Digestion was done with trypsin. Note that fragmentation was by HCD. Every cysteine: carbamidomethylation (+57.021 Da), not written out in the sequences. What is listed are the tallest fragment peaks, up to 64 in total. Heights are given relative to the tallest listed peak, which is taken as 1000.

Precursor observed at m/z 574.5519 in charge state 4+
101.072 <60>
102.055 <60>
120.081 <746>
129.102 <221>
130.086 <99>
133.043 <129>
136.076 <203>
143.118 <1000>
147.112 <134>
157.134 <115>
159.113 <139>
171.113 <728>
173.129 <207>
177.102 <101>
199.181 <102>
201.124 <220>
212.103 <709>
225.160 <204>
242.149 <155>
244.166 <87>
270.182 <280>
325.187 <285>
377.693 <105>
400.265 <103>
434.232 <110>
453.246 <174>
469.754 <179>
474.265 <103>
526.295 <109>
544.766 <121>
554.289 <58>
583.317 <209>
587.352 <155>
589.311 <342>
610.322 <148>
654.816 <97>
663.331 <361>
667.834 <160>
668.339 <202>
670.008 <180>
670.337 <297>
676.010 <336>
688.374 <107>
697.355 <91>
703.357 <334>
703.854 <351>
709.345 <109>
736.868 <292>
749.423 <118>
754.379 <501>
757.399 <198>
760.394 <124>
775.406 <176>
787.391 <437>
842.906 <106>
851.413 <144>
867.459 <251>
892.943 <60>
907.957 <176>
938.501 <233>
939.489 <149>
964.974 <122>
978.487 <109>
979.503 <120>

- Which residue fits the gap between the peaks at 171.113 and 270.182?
  Measured gap 99.069 versus residue mass 99.068: a match to valine (V).

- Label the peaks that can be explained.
  * 147.112 = y1
* 244.166 = y2
* 400.265 = y3
* 697.355 = y5
* 754.379 = y6
* 377.693 = y6^2+
* 867.459 = y7
* 434.232 = y7^2+
* 938.501 = y8
* 469.754 = y8^2+
* 526.295 = y9^2+
* 583.317 = y10^2+
* 663.331 = y11^2+
* 736.868 = y12^2+
* 787.391 = y13^2+
* 851.413 = y14^2+
* 907.957 = y15^2+
* 964.974 = y16^2+
* 676.010 = y17^3+
* 171.113 = b2
* 270.182 = b3
* 129.102 = y1-18
* 130.086 = y1-17
* 654.816 = y11-17^2+
* 842.906 = y14-17^2+
* 143.118 = a2
* 212.103 = int PN
* 242.149 = int LQ
* 325.187 = int PNL
* 453.246 = int PNLQ
* 554.289 = int PNLQT
* 101.072 = immonium Q
* 120.081 = immonium F
* 133.043 = immonium C(cam)

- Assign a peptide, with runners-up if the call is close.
  - GLVPNLQTFCNLAIGCHRPK (firm)

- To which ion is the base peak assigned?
  That's a2 at m/z 143.118, in other words the first 2 residues (GL), charge 1+, minus CO.